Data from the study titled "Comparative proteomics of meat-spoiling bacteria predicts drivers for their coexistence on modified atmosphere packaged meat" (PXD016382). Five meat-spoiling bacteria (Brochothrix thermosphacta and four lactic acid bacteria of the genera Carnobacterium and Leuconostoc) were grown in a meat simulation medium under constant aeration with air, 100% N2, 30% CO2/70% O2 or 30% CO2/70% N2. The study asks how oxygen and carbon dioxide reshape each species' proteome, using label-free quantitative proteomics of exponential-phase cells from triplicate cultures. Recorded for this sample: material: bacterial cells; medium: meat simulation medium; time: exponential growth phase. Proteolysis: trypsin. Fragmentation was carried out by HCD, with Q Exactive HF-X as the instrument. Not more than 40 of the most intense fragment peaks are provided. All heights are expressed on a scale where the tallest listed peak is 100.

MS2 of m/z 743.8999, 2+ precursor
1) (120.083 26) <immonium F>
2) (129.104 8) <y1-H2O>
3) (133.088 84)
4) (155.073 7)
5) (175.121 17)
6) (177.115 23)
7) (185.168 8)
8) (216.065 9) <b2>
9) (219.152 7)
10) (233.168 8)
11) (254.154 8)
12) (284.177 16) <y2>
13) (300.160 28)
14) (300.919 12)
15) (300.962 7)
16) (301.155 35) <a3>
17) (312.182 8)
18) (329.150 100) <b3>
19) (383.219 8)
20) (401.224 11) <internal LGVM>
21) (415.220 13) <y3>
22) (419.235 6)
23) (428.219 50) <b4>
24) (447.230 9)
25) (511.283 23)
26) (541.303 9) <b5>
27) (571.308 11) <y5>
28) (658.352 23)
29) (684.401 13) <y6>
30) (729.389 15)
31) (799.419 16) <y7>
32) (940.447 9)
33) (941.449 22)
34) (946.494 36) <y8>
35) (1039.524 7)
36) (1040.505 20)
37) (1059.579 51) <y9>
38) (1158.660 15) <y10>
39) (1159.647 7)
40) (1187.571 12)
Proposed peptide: (carb)-GDLVLFDLGVMHK - fairly high, 85%
Monoisotopic mass: 1485.7650 Da
Precursor mass error: +13.6 ppm
Bonds covered: 9 of 12
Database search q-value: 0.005
From protein: Aminopeptidase P family protein (ykvY, A0A1D2LE84)
Protein positions: 217-229
Taxon: Brochothrix thermosphacta
Order not fixed by the main ion series: G1-D2, G9-V10, H12-K13